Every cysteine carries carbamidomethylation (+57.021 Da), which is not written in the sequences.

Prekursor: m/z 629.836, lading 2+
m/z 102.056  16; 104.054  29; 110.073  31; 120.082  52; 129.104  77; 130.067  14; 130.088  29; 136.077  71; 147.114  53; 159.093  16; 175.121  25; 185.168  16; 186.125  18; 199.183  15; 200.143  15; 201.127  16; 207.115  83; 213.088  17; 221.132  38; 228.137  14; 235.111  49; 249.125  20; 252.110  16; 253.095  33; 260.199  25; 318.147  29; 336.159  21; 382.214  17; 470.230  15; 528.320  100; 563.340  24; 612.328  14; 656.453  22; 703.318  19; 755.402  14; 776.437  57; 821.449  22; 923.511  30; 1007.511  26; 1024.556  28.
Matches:
1) AYTFFTPGNLK: 0.99
Monoisotopic mass: 1257.6394 Da | Explained intensity: 66% | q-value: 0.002 | Species: Homo sapiens | Precursor neutral mass: 1257.657 Da | Order not shown by the fragments: A1-Y2, F5-T6, P7-N9
Peak annotations: {"147.114": "y1", "260.199": "y2", "528.320": "y5", "776.437": "y7", "923.511": "y8", "1024.556": "y9", "235.111": "b2", "336.159": "b3", "129.104": "y1-H2O", "130.088": "y1-NH3", "318.147": "b3-H2O", "207.115": "a2", "200.143": "internal NL-CO", "221.132": "internal TF-CO", "228.137": "internal NL", "249.125": "internal TF", "382.214": "internal PGNL", "120.082": "imm F", "136.077": "imm Y"}

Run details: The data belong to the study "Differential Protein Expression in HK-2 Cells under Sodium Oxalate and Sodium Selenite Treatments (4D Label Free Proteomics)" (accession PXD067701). Organism(s): Homo sapiens. The sample: strain: HK-2; material: cells. Protease for the digest: trypsin. The instrument in this experiment was Q Exactive; ions were fragmented by HCD.